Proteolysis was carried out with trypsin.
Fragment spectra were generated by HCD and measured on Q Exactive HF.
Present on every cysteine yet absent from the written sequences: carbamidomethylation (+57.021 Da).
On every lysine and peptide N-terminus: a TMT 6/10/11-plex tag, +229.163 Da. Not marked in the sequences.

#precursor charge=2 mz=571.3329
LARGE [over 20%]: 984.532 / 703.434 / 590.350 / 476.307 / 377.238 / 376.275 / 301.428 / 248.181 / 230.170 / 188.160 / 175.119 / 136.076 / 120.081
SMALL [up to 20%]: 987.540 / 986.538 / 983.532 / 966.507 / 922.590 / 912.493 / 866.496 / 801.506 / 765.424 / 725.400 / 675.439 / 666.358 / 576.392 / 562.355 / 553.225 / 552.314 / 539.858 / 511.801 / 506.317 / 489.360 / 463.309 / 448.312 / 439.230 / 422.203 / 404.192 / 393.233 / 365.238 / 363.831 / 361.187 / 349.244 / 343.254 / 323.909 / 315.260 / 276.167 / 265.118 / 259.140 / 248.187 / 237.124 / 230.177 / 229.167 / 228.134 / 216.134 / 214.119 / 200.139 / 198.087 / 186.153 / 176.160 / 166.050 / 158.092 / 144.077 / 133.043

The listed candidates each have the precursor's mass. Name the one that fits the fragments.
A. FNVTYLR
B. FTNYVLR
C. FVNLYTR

C, peptide FVNLYTR. In terms of matched b and y ions, the counts are 5 for A, 3 for B and 11 for C.

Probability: 99%
Peak labels: 175.119: y1; 276.167: y2; 439.230: y3; 552.314: y4; 666.358: y5; 765.424: y6; 377.238: b1; 476.307: b2; 590.350: b3; 703.434: b4; 866.496: b5; 158.092: y1-NH3; 259.140: y2-NH3; 422.203: y3-NH3; 349.244: a1; 448.312: a2; 562.355: a3; 675.439: a4; 200.139: internal NL-CO; 214.119: internal VN; 228.134: internal NL; 237.124: internal YT-CO; 265.118: internal YT; 120.081: immonium F; 136.076: immonium Y; 230.170: whole tag